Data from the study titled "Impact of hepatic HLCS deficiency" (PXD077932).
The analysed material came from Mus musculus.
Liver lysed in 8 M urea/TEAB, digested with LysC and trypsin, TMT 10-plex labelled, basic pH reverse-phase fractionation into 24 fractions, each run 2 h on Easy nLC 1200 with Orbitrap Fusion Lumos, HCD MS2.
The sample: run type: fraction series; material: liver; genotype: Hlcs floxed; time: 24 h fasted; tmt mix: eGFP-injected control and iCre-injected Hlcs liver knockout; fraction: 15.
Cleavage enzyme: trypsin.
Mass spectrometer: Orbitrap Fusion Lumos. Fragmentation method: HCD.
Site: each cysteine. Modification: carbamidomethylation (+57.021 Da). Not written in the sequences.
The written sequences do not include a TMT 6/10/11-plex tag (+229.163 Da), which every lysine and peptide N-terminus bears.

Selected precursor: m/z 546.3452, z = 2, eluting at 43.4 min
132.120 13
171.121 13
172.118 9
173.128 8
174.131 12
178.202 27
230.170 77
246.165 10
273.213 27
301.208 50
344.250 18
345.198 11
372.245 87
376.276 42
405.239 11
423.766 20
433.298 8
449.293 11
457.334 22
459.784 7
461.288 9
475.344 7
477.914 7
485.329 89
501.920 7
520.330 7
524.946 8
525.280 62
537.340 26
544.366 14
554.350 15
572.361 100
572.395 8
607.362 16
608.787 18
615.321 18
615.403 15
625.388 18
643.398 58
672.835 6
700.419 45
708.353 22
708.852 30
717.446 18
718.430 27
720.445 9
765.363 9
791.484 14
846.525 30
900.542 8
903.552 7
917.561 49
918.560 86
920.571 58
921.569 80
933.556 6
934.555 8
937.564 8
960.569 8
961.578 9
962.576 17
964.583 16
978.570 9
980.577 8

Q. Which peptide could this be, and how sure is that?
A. AAISSGK 99%

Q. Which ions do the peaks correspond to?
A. [(376.28, "y1 +K"), (433.30, "y2 +G"), (520.33, "y3 +S"), (607.36, "y4 +S"), (720.45, "y5 +I"), (791.48, "y6 +A"), (301.21, "b1 +A"), (372.25, "b2 +A"), (485.33, "b3 +I"), (572.36, "b4 +S"), (554.35, "b4-18"), (273.21, "a1"), (344.25, "a2"), (457.33, "a3"), (544.37, "a4"), (537.34, "precursor-18(2+)"), (230.17, "tag ion")]